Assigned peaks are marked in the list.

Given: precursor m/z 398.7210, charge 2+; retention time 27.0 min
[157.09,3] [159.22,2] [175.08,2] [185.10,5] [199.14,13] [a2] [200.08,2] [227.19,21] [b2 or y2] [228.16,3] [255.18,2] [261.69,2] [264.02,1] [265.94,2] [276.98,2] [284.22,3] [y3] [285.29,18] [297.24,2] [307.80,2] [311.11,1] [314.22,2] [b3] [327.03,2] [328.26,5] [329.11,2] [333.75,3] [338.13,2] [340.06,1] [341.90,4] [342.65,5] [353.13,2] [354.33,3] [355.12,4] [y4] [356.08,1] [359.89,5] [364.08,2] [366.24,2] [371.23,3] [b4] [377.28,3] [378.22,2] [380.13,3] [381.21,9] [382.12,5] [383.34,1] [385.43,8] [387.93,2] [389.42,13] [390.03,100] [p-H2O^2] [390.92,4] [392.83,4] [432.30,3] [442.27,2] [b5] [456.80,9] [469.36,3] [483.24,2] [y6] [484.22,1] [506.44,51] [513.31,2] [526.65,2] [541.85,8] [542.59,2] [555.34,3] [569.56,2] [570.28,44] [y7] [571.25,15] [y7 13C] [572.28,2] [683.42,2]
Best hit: LLSGAAGHA 0.99
Calculated mass: 795.4239 Da; Error: +4.4 ppm; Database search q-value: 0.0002; Neutral mass: 795.427 Da; Stretches of unproven order: G7-A9

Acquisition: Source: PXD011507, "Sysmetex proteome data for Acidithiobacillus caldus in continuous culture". Sample species: Acidithiobacillus caldus. Sample conditions: strain: DSM 8584; genome: GCF_000175575.2; setting: axenic continuous culture, 38 °C; medium: Mackintosh basal salt medium with 5 mM potassium tetrathionate, pH 2.0. Protease for the digest: trypsin. Acquired on LTQ Orbitrap Elite with CID. Fragments were measured at unit resolution, so match them within 0.5 m/z.